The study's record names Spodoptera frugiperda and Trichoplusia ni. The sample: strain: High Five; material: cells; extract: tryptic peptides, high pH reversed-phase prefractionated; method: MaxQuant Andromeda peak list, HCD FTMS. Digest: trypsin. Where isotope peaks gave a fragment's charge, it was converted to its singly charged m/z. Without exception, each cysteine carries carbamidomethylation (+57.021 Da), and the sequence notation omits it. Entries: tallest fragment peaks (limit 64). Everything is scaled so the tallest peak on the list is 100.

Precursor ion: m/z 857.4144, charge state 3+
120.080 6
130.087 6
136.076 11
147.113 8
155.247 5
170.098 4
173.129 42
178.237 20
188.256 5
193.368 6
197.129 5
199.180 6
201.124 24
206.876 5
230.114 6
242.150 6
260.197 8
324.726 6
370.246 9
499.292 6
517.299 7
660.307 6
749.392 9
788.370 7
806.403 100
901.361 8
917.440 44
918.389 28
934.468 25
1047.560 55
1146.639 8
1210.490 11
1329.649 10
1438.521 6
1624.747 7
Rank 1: SLSDSDQNAYELTVLQGTMEQIK
Confidence: 99%
Next best: none close
Explained intensity: 79%; Measured neutral mass: 2569.221 Da; Stretches of unproven order: S1-L2, S3-A9, Y10-E11, L12-T13, T18-M19, E20-Q21
Annotation: 147.113 -> y1+; 260.197 -> y2+; 517.299 -> y4+; 749.392 -> y6+; 806.403 -> y7+; 934.468 -> y8+; 1047.560 -> y9+; 1146.639 -> y10+; 201.124 -> b2+; 918.389 -> b9+; 1210.490 -> b11+; 130.087 -> y1-NH3+; 370.246 -> y3-H2O+; 499.292 -> y4-H2O+; 917.440 -> y8-NH3+; 901.361 -> b9-NH3+; 173.129 -> a2+; 242.150 -> LQ internal; 136.076 -> imm. Y